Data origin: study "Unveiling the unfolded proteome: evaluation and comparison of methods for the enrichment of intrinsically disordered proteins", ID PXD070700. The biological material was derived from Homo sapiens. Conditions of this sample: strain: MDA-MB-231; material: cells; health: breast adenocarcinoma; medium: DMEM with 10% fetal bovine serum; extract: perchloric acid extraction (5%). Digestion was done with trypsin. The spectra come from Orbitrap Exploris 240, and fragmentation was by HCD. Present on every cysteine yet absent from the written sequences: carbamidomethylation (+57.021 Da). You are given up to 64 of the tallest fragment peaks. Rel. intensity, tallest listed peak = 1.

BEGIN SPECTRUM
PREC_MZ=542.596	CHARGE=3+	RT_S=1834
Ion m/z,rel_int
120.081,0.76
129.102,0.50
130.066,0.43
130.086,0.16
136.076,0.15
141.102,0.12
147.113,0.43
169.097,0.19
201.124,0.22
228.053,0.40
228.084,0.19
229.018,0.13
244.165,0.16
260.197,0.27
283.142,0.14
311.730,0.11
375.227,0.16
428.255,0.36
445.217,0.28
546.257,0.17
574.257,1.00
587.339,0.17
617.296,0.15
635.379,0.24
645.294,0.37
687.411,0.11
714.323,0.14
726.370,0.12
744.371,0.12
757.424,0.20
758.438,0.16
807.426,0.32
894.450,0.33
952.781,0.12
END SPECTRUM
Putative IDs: {"RNSSEASSGDFLDLK": "99%"}
From protein: Jupiter microtubule associated homolog 1 (JPT1, Q9UK76)
Location: 85-99
Protein's organism: Homo sapiens
Residues the ladder does not order: R1-S4, G9-D10, F11-L12
Interpreted peaks:
- 147.113: y1
- 260.197: y2
- 375.227: y3
- 635.379: y5
- 807.426: y7
- 894.450: y8
- 445.217: b4
- 574.257: b5
- 645.294: b6
- 129.102: y1-H2O
- 130.086: y1-NH3
- 714.323: b7-H2O
- 120.081: F immonium